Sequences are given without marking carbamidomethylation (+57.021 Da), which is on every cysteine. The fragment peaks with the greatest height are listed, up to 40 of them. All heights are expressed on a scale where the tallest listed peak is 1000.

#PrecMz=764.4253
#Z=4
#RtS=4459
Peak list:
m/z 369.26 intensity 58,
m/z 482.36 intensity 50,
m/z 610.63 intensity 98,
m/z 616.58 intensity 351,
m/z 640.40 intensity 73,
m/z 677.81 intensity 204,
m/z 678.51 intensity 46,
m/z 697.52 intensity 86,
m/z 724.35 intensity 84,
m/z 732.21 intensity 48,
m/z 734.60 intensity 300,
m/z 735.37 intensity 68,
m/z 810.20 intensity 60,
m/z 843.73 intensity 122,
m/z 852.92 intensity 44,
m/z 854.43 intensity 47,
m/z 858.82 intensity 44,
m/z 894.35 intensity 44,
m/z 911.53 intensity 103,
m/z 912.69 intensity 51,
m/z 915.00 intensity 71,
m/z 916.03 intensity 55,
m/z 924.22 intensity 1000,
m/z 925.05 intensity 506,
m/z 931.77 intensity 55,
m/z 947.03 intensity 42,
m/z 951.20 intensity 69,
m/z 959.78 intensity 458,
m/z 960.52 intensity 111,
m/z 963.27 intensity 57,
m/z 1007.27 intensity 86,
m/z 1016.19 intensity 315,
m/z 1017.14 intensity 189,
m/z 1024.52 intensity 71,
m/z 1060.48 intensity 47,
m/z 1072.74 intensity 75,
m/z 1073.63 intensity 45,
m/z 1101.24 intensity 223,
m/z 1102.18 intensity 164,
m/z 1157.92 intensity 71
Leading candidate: IGLNETLLGIIAPFWLKDTYVNTIGHR
Estimated probability: 99%
Close rivals: none
PTMs: none; Monoisotopic mass: 3053.6702 Da; Precursor error: +0.6 ppm; Intensity explained: 69%; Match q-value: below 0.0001
Annotation: {"369.26": "y3", "482.36": "y4", "697.52": "y6", "1060.48": "y9", "924.22": "y15++", "616.58": "y15+++", "1016.19": "y17++", "677.81": "y17+++", "1072.74": "y18++", "1101.24": "y19++", "734.60": "y19+++", "1157.92": "y20++", "843.73": "y22+++", "854.43": "b8", "911.53": "b9", "1024.52": "b10", "915.00": "y15-H2O++", "1007.27": "y17-H2O++", "724.35": "b7-NH3", "931.77": "b17-H2O++", "959.78": "y16++ or y8", "912.69": "b9 13C"}

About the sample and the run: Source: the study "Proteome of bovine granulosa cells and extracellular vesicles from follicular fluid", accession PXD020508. The sample under study is from Bos taurus. Sample details: material: granulosa cells; setting: small antral follicles 3-6 mm; extract: SDS-PAGE 10 bands, in-gel trypsin digest. Proteolysis: trypsin. Instrument used: LTQ Orbitrap Velos. Fragment masses are of low resolution, good to about 0.5 m/z.